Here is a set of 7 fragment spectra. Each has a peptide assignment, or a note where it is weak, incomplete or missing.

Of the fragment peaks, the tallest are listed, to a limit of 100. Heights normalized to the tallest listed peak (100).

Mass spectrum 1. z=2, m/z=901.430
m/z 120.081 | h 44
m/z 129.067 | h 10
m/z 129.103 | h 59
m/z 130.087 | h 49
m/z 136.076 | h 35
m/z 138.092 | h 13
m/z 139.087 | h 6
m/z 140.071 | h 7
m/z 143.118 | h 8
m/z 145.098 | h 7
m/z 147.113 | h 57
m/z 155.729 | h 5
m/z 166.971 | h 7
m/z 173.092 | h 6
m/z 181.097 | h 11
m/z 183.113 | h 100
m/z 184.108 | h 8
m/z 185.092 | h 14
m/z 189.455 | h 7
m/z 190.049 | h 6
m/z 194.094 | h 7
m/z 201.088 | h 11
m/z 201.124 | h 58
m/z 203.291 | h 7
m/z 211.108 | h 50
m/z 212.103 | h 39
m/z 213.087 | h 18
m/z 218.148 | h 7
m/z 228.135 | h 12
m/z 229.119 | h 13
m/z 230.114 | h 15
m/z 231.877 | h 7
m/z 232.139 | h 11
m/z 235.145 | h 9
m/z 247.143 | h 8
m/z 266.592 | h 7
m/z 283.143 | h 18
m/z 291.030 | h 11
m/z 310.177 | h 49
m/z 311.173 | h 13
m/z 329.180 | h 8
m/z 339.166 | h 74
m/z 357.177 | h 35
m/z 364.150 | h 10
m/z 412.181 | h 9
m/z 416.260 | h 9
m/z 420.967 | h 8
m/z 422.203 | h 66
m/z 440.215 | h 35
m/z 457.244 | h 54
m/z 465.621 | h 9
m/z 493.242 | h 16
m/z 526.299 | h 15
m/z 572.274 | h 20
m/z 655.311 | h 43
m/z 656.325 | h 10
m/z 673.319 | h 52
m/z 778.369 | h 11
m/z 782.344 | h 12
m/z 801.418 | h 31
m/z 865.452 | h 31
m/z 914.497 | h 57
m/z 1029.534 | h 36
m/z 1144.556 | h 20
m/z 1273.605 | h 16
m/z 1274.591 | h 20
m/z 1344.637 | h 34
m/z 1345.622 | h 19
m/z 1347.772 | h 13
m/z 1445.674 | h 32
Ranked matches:
#1 EVQTAEDDLKTDFYK (0.99)
Modifications: none
Chemical formula: C79H120N18O30
Taxon: Homo sapiens
Assigned peaks:
- 120.08: F immonium
- 129.10: y1-H2O
- 130.09: y1-NH3
- 136.08: Y immonium
- 145.10: internal TA-CO
- 147.11: y1
- 173.09: internal TA
- 201.09: internal AE
- 201.12: a2
- 211.11: b2-H2O
- 212.10: internal QT-H2O
- 228.14: internal VQ
- 229.12: b2
- 230.11: internal QT
- 310.18: y2
- 329.18: a3
- 339.17: b3-H2O
- 357.18: b3
- 364.15: internal TDF
- 440.22: b4-H2O
- 457.24: y3
- 572.27: y4
- 655.31: y5-H2O
- 673.32: y5
- 778.37: y13-H2O++
- 801.42: y6
- 914.50: y7
- 1029.53: y8
- 1144.56: y9
- 1273.61: y10
- 1344.64: y11
- 1345.62: b12
- 1445.67: y12

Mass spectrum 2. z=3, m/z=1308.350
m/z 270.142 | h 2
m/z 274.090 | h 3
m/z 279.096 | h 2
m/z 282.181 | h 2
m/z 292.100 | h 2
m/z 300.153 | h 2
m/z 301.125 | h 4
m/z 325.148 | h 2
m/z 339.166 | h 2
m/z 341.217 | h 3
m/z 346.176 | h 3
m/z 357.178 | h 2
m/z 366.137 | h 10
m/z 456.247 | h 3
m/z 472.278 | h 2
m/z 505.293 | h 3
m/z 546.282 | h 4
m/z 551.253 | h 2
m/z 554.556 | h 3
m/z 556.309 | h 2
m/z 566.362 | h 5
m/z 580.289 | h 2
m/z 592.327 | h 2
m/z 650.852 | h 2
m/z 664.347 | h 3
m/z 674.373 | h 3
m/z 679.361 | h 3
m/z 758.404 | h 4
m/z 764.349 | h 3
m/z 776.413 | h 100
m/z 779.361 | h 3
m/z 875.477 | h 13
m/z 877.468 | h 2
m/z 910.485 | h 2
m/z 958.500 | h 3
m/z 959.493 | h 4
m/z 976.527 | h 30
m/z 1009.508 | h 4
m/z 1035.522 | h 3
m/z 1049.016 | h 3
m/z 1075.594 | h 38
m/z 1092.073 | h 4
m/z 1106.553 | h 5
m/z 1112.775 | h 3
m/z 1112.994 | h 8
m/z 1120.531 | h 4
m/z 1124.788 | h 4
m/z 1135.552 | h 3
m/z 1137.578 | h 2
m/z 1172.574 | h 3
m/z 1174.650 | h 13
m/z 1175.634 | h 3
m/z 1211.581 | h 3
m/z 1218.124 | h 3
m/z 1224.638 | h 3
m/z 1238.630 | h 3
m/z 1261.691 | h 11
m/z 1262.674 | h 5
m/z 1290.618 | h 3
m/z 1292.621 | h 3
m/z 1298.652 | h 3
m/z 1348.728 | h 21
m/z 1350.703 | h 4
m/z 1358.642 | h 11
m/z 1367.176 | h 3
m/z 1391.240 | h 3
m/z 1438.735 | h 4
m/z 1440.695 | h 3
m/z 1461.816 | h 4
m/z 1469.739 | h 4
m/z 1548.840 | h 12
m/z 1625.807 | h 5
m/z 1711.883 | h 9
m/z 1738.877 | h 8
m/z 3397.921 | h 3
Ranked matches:
#1 WNSGALTSGVHTFPAVLQSSGLYSLSSVVTVPSSSLGTK as its M+1 isotope (0.85)
#2 WNSGALTSGVHTFPAVLQ(+0.98)SSGLYSLSSVVTVPSSSLGTK (0.05)
The 1 Da shift has two readings: isotope or deamidation.
Modifications: none
Chemical formula: C175H277N45O57
Taxon: Homo sapiens
Assigned peaks (best match):
- 301.13: b2
- 341.22: internal VLQ
- 346.18: internal TFP
- 505.29: y5
- 592.33: y6
- 679.36: y7
- 758.40: y8-H2O
- 776.41: y8
- 875.48: y9
- 959.49: y10-NH3
- 976.53: y10
- 1075.59: y11
- 1174.65: y12
- 1211.58: b12
- 1261.69: y13
- 1348.73: y14
- 1358.64: b13
- 1461.82: y15
- 1548.84: y16
- 1625.81: b16
- 1711.88: y17
- 1738.88: b17

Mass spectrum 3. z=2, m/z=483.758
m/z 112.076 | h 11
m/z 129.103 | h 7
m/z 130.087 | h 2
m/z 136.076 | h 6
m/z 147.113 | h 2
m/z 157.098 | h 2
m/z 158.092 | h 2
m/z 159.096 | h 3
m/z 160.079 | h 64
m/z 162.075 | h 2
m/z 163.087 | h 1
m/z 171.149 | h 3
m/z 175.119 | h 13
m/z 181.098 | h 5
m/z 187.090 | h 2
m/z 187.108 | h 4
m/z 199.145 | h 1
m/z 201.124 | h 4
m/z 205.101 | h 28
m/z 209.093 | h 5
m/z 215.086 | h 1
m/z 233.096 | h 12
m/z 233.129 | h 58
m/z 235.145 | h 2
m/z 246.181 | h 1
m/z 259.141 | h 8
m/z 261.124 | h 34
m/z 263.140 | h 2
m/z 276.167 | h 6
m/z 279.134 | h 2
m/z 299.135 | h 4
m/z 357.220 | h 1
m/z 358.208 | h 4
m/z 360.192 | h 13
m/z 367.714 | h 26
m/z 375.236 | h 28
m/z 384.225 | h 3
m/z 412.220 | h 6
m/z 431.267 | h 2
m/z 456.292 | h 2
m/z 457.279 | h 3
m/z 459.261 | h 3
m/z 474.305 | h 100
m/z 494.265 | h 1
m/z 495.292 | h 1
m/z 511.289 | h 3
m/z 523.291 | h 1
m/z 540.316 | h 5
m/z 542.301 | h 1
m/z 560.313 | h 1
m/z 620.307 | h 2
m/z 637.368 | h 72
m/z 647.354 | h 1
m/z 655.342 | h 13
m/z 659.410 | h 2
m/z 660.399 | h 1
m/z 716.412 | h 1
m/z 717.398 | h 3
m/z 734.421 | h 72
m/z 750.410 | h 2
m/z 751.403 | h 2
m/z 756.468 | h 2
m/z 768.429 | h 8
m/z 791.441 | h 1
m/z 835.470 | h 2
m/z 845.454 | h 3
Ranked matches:
#1 MTPYVVTR (0.99)
Modifications: none
Chemical formula: C43H71N11O12S
Assigned peaks:
- 136.08: Y immonium
- 158.09: y1-NH3
- 171.15: internal VV-CO
- 175.12: y1
- 199.15: internal VV
- 201.12: internal VT
- 205.10: a2
- 215.09: b2-H2O
- 233.10: b2
- 233.13: internal PY-CO
- 235.15: internal YV-CO
- 259.14: y2-NH3
- 261.12: internal PY
- 263.14: internal YV
- 276.17: y2
- 358.21: y3-NH3
- 360.19: internal PYV
- 367.71: y6++
- 375.24: y3
- 456.29: y4-H2O
- 457.28: y4-NH3
- 459.26: internal PYVV
- 474.31: y4
- 560.31: internal PYVVT
- 637.37: y5
- 716.41: y6-H2O
- 717.40: y6-NH3
- 734.42: y6
- 835.47: y7

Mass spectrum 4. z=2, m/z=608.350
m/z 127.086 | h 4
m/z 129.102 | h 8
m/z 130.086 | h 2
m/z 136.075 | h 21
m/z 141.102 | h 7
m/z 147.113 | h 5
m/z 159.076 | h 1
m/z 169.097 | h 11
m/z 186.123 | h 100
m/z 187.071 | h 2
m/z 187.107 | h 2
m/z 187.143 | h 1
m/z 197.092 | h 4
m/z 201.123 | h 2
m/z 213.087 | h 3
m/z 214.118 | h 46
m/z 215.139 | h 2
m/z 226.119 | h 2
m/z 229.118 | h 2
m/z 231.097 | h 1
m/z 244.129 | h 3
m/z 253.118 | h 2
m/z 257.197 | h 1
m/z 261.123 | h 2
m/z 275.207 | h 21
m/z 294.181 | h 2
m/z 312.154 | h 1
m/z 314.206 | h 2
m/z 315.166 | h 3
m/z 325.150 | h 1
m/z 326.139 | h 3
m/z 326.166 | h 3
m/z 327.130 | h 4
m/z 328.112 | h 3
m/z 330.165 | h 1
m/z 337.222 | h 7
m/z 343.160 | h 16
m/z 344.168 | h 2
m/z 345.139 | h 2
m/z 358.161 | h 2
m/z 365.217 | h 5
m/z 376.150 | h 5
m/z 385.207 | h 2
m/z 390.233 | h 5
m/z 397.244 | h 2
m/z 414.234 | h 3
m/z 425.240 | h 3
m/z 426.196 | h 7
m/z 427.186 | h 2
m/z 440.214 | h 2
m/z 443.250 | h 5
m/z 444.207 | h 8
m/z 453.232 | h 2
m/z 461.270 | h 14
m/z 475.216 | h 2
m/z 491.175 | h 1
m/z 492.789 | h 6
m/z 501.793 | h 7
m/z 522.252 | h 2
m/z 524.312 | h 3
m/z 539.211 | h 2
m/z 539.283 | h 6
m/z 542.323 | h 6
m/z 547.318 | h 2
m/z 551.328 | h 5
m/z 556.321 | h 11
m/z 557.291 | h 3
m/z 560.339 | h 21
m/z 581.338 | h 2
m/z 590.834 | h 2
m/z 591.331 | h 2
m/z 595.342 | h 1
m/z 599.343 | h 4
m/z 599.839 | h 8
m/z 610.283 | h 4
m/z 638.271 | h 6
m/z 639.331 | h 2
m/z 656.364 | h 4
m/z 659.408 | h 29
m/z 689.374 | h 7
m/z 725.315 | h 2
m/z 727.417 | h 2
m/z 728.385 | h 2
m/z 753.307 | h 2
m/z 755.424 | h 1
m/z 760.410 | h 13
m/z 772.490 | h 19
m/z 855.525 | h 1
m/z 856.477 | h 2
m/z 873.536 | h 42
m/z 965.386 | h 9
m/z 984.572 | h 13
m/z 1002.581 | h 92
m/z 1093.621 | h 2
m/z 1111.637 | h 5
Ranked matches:
#1 NVETLVVADKK (0.99)
Modifications: none
Chemical formula: C53H94N14O18
Taxon: Homo sapiens
Assigned peaks:
- 129.10: y1-H2O
- 130.09: y1-NH3
- 147.11: y1
- 159.08: internal AD-CO
- 186.12: a2
- 187.07: internal AD
- 187.14: internal TL-CO
- 197.09: b2-NH3
- 201.12: internal VE-CO
- 213.09: internal ET-H2O
- 214.12: b2
- 215.14: internal TL
- 229.12: internal VE
- 231.10: internal ET
- 244.13: internal DK
- 257.20: y2-H2O
- 275.21: y2
- 312.15: internal VET-H2O
- 314.21: internal TLV
- 315.17: a3
- 325.15: b3-H2O
- 330.17: internal VET
- 343.16: b3
- 385.21: internal VVAD
- 390.23: y3
- 414.23: internal VADK
- 426.20: b4-H2O
- 427.19: b4-NH3
- 443.25: internal VETL
- 444.21: b4
- 461.27: y4
- 492.79: y9-H2O++
- 501.79: y9++
- 539.28: b5-H2O
- 542.32: y5-H2O
- 551.33: y10++
- 557.29: b5
- 560.34: y5
- 599.34: precursor-H2O++
- 599.84: precursor-NH3++
- 639.33: b6-NH3
- 656.36: b6
- 659.41: y6
- 755.42: b7
- 772.49: y7
- 855.53: y8-H2O
- 873.54: y8
- 984.57: y9-H2O
- 1002.58: y9

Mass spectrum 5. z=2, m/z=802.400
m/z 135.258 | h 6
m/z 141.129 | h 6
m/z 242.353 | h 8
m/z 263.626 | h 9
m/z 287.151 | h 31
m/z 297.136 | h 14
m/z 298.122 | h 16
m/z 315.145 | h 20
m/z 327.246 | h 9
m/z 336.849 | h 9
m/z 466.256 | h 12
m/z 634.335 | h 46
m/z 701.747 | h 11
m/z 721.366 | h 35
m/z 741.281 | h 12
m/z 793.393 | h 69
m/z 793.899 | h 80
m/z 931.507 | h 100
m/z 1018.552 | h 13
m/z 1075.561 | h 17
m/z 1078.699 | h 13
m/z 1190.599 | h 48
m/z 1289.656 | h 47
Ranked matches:
#1 QWVDGSPLSPSFQR (0.90)
Modifications: none
Chemical formula: C72H106N20O22
Taxon: Homo sapiens
Assigned peaks:
- 287.15: a2
- 297.14: b2-H2O
- 298.12: b2-NH3
- 315.15: b2
- 466.26: y8++
- 634.34: y5
- 721.37: y6
- 793.39: precursor-H2O++
- 793.90: precursor-H2O++ iso1
- 931.51: y8
- 1075.56: y10
- 1289.66: y12

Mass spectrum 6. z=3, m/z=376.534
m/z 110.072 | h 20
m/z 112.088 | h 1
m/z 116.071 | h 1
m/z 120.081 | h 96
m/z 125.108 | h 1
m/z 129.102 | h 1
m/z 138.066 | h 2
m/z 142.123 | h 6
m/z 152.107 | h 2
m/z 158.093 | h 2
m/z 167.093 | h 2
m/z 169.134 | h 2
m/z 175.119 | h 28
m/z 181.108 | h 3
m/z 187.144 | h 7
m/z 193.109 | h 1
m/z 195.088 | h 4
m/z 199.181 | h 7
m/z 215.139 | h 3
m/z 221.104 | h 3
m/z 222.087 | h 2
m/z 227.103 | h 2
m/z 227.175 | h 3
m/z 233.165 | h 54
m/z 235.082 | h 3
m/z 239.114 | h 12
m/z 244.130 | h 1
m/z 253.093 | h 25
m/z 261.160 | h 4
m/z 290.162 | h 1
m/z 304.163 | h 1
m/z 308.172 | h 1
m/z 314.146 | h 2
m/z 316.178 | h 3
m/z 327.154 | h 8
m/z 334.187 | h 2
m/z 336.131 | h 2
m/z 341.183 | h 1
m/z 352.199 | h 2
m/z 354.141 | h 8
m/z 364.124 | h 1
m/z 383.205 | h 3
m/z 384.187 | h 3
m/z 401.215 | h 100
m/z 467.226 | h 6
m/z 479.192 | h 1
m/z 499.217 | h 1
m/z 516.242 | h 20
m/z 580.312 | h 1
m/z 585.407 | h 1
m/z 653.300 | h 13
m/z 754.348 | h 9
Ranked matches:
#1 FILTHDPER (0.99)
Modifications: none
Chemical formula: C51H78N14O15
Taxon: Homo sapiens
Assigned peaks:
- 110.07: H immonium
- 112.09: R-NH3 immonium
- 120.08: F immonium
- 158.09: y1-NH3
- 175.12: y1
- 187.14: internal LT-CO
- 199.18: internal IL-CO
- 215.14: internal LT
- 221.10: internal TH-H2O
- 227.10: internal PE
- 227.18: internal IL
- 233.17: a2
- 239.11: internal TH
- 253.09: internal HD
- 261.16: b2
- 304.16: y2
- 327.15: y5++
- 334.19: internal LTH-H2O
- 336.13: internal THD-H2O
- 352.20: internal LTH
- 354.14: internal THD
- 383.21: y3-H2O
- 384.19: y3-NH3
- 401.22: y3
- 467.23: internal LTHD
- 479.19: internal HDPE
- 499.22: y4-NH3
- 516.24: y4
- 653.30: y5
- 754.35: y6

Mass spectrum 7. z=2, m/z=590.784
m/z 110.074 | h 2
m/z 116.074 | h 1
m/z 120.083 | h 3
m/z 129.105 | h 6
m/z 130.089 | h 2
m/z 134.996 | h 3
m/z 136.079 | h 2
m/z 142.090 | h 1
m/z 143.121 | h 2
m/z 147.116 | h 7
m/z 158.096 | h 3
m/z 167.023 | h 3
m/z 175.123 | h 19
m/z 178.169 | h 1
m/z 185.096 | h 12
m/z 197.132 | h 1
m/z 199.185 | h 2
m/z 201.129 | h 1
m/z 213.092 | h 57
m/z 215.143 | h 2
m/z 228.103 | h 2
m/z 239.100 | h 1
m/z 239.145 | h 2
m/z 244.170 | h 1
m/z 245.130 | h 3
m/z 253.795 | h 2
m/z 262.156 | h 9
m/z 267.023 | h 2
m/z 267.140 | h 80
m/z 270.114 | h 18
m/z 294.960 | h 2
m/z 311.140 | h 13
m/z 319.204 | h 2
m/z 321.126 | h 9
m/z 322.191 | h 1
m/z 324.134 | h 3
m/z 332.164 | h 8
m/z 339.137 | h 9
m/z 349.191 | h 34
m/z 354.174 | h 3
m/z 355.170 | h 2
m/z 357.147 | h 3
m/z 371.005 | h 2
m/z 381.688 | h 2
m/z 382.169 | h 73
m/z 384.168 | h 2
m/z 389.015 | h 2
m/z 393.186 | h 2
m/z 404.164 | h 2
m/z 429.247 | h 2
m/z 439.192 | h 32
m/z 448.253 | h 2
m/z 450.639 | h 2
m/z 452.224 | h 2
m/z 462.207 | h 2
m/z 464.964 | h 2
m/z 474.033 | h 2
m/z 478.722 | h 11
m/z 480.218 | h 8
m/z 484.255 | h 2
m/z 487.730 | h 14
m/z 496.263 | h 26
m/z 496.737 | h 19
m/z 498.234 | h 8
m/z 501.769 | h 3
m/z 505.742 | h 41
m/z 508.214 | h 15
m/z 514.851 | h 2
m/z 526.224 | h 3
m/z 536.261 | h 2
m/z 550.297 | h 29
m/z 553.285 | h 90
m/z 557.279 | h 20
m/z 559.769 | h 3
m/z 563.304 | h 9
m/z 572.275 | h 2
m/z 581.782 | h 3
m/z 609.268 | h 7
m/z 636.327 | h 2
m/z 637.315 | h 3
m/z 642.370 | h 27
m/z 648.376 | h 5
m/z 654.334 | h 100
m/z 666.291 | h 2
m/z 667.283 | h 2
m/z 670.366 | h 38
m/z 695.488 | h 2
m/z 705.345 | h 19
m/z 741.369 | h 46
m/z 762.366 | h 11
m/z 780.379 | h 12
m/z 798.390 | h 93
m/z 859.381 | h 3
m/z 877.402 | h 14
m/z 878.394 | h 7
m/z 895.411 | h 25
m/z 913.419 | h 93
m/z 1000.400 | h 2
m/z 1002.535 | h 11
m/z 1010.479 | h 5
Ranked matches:
#1 GIPDGSTGFSSR (0.60)
Assigned peaks:
- 120.08: F immonium
- 158.10: y1-NH3
- 581.78: precursor-H2O++
- 798.39: y8
- 913.42: y9

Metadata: The sample comes from Homo sapiens. MS/MS fragmentation: HCD.